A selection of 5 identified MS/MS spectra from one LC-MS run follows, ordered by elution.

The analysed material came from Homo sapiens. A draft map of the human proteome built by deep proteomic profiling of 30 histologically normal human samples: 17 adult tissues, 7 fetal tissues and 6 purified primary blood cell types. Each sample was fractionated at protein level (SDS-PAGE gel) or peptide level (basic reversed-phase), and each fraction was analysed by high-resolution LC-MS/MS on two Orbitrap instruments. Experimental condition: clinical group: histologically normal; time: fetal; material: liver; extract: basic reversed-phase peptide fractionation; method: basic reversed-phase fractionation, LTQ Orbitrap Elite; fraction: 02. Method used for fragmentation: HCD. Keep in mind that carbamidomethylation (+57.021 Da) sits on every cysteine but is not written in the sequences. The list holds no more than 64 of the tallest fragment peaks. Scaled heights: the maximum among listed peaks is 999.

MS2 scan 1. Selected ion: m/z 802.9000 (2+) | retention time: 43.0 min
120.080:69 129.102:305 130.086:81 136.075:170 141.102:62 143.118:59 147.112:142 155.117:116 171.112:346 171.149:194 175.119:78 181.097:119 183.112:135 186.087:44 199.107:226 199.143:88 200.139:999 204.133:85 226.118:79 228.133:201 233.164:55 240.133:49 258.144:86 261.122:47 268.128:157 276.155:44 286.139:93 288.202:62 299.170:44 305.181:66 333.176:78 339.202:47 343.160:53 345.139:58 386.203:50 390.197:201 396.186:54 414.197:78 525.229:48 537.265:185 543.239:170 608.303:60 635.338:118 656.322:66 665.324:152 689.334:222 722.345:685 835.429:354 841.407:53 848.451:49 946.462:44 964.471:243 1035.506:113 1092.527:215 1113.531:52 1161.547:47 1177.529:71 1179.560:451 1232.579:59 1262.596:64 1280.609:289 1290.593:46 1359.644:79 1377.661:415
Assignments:
y1 147.112
y2 276.155
y3 333.176
y4 390.197
y5 537.265
y6 608.303
y7 665.324
y8 722.345
y9 835.429
y10 964.471
y11 1035.506
y12 1092.527
y13 1179.560
y14 1280.609
y15 1377.661
y15^2+ 689.334
b2 228.133
y1-18 129.102
y1-17 130.086
y2-18 258.144
y10-18 946.462
y13-18 1161.547
y14-18 1262.596
y15-18 1359.644
a2 200.139
internal IG-28 143.118
internal IG 171.112
internal PT-18 181.097
internal GGA 186.087
internal PT 199.107
internal PTS-18 268.128
internal PTS 286.139
internal IGGA 299.170
internal PTSG 343.160
internal SGAE 345.139
internal PTSGA 414.197
internal PTSGAE 543.239
F immonium 120.080
Best hit: NIPTSGAEIGGAFGGEK - 0.99

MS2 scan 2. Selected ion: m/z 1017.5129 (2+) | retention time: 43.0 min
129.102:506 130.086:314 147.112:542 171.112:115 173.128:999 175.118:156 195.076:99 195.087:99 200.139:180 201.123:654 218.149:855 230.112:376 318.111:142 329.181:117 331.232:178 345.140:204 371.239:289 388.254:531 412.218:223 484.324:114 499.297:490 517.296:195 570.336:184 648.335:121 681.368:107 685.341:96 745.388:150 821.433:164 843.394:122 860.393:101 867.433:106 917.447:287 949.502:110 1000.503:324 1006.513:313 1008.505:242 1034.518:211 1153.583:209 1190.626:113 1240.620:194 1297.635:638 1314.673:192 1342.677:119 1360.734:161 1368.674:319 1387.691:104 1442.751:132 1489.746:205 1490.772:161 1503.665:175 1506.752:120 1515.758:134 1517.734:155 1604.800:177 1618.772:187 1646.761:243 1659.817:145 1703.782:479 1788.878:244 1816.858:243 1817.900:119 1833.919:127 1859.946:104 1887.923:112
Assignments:
y1 147.112
y2 218.149
y3 331.232
y4 388.254
y5 517.296
y6 648.335
y10 1034.518
y11 1190.626
y13 1360.734
y14 1489.746
y14^2+ 745.388
y15 1604.800
y17 1833.919
y17^2+ 917.447
b2 201.123
b9 1000.503
b14 1517.734
b15 1646.761
b16 1703.782
b17 1816.858
b18 1887.923
y1-18 129.102
y1-17 130.086
y2-18 200.139
b4-18 412.218
b13-18 1368.674
b13-17^2+ 685.341
b16-18^2+ 843.394
a2 173.128
a15 1618.772
a17 1788.878
parent-18^2+ 1008.505
internal GI 171.112
internal TQ 230.112
internal MEG 318.111
internal VTQ 329.181
internal TQD 345.140
Best hit: TVTQDEGIRPSTTMEGLAK - 0.99

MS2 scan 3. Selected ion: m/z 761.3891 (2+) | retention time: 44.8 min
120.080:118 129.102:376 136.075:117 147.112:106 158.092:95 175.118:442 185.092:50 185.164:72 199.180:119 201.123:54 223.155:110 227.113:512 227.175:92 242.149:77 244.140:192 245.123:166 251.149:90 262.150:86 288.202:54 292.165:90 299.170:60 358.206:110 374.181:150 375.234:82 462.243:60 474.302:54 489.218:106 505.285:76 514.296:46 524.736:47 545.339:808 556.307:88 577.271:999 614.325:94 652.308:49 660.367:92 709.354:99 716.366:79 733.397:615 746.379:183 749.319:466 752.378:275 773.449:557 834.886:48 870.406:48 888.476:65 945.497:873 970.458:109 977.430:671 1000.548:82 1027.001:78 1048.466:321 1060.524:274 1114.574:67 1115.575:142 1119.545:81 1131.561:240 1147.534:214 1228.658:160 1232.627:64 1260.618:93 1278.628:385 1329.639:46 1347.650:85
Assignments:
y1 175.118
y2 262.150
y3 375.234
y4 474.302
y5 545.339
y6 660.367
y7 773.449
y8 888.476
y9 945.497
y10 1060.524
y11 1131.561
y12 1278.628
b2 244.140
b4 462.243
b5 577.271
b7 749.319
b9 977.430
b9^2+ 489.218
b10 1048.466
b10^2+ 524.736
b11 1147.534
b12 1260.618
b13 1347.650
y1-17 158.092
y2-17 245.123
y3-17 358.206
y13-17^2+ 709.354
b2-17 227.113
b3-17 374.181
b13-18 1329.639
a11 1119.545
a12 1232.627
parent-18^2+ 752.378
internal LS 201.123
F immonium 120.080
Best hit: SRFADGDLDAVLSR - 0.99

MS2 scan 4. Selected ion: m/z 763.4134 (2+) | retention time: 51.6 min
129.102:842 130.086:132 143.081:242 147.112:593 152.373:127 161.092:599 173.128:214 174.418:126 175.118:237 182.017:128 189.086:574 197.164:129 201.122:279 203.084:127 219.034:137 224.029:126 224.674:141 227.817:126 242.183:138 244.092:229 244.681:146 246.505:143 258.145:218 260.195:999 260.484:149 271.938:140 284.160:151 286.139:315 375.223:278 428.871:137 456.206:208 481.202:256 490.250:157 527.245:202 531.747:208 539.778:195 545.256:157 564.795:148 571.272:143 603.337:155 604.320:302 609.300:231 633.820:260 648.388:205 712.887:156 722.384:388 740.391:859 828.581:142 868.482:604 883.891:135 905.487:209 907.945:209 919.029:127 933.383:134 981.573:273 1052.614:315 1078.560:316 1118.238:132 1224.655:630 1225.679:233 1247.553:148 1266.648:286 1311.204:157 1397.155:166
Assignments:
y1 147.112
y2 260.195
y3 375.223
y4 490.250
y5 603.337
y6 740.391
y7 868.482
y8 981.573
y9 1052.614
y11 1224.655
y13^2+ 712.887
b2 189.086
b6 545.256
b12 1266.648
b12^2+ 633.820
y1-18 129.102
y1-17 130.086
y2-18 242.183
y6-18 722.384
y11-17^2+ 604.320
b3-18 284.160
b5-18 456.206
b6-18 527.245
b9-18 905.487
a2 161.092
internal SL-28 173.128
internal SL 201.122
internal GDA 244.092
internal SLG 258.145
internal LGD 286.139
internal HLDD 481.202
Best hit: TSLGDAIKHLDDLK - 0.99

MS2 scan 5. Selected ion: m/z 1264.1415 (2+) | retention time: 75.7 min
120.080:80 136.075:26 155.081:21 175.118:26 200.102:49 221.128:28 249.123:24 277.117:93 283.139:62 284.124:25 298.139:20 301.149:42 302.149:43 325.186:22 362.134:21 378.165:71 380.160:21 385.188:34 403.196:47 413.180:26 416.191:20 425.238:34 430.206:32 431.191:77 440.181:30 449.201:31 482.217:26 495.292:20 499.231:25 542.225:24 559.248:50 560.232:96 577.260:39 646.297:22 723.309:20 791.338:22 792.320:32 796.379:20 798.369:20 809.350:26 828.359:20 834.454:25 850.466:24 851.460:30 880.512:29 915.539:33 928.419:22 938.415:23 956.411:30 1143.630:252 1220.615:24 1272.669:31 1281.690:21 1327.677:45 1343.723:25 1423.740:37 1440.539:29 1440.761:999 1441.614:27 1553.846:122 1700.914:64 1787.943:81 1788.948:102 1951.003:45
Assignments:
y9 915.539
y11 1143.630
y12 1272.669
y14 1440.761
y15 1553.846
y16 1700.914
y17 1787.943
y18 1951.003
b2 200.102
b3 301.149
b5 577.260
y14-17 1423.740
b3-18 283.139
b3-17 284.124
b4-18 430.206
b4-17 431.191
b5-18 559.248
b5-17 560.232
b7-18 809.350
b8-18 956.411
internal TF-28 221.128
internal TF 249.123
internal FE 277.117
internal PAE 298.139
internal PFG 302.149
internal TFE 378.165
internal FEY 440.181
internal ATFE 449.201
F immonium 120.080
Y immonium 136.075
y17 isotope 1788.948
Best hit: QATFEYSFIPAEPMGGRPFGLVI - 0.99